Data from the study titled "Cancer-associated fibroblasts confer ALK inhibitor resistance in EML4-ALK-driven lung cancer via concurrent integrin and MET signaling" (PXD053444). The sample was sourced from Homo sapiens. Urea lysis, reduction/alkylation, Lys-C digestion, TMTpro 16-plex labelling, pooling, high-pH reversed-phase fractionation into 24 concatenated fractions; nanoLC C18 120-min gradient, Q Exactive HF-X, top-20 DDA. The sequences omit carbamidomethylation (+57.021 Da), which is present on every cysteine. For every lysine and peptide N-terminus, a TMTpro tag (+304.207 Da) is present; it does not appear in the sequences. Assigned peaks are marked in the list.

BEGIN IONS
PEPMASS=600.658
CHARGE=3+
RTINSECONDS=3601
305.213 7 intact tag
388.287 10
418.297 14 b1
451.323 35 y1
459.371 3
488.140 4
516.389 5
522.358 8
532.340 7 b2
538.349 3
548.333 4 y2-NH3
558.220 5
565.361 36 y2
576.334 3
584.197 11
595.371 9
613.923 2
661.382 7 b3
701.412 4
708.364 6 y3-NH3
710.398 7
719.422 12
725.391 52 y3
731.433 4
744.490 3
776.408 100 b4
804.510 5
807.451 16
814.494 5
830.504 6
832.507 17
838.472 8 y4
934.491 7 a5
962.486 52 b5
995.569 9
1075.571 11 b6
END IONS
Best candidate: INEDWLCNK
Est. probability: 99%
Elemental formula: C67[13C]14H128N16[15N]4O23S | Monoisotopic mass: 1798.9533 Da | Intensity explained: 70% | Backbone bonds with an ion: 8 of 8 | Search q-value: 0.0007 | Organism: Homo sapiens